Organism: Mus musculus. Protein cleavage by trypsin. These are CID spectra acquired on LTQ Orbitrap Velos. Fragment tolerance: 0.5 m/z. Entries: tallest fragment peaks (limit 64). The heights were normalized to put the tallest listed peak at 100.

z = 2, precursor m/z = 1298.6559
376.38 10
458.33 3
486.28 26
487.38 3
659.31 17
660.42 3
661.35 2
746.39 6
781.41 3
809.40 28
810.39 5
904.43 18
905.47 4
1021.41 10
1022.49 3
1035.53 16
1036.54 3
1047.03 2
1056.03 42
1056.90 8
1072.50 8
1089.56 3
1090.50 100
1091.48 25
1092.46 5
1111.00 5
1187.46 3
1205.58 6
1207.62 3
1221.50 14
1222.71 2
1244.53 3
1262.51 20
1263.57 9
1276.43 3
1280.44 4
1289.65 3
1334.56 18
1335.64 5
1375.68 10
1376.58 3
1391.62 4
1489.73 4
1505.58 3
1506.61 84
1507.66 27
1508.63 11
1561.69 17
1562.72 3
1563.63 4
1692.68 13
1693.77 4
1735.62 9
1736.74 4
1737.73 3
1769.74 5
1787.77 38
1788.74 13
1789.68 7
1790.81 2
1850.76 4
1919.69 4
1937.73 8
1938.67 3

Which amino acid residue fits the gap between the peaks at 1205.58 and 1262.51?
Measured gap 56.93 versus residue mass 57.02: a match to glycine (G).

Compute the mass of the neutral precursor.
(m/z − 1.00728) × 2 = 2595.297 Da.

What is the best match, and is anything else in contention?
(tmt)-QQPPEPEWIGDGEGTSPADK(tmt), probability 99%

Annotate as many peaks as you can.
376.38 (y1); 458.33 (a2); 486.28 (b2); 487.38 (b2 isotope); 659.31 (y4); 660.42 (y4 isotope); 746.39 (y5); 809.40 (b5); 810.39 (b5 isotope); 904.43 (y7); 905.47 (y7 isotope); 1035.53 (b7); 1036.54 (b7 isotope); 1047.03 (y18-H2O++); 1056.03 (y18++); 1072.50 (y9-H2O); 1090.50 (y9); 1091.48 (y9 isotope); 1187.46 (y10-H2O); 1205.58 (y10); 1221.50 (b8); 1244.53 (y11-H2O); 1262.51 (y11); 1263.57 (y11 isotope); 1289.65 (prec-H2O++); 1334.56 (b9); 1335.64 (b9 isotope); 1375.68 (y12); 1376.58 (y12 isotope); 1391.62 (b10); 1489.73 (b11-NH3); 1506.61 (b11); 1507.66 (b11 isotope); 1561.69 (y13); 1562.72 (y13 isotope); 1563.63 (b12); 1692.68 (b13); 1693.77 (b13 isotope); 1769.74 (y15-H2O); 1787.77 (y15); 1788.74 (y15 isotope); 1850.76 (b15); 1919.69 (b16-H2O); 1937.73 (b16); 1938.67 (b16 isotope)

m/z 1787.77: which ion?
The ion at m/z 1787.77 is y15, corresponding to the last 15 residues (PEWIGDGEGTSPADK), charge 1+.

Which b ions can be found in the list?
b2, b5, b7, b8, b9, b10, b11, b12, b13, b15 and b16.

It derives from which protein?
ATP-binding cassette sub-family F member 1 (Abcf1, Q6P542), residues 7 to 26.

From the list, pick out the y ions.
y1, y4, y5, y7, y9, y10, y11, y12, y13, y15 and y18.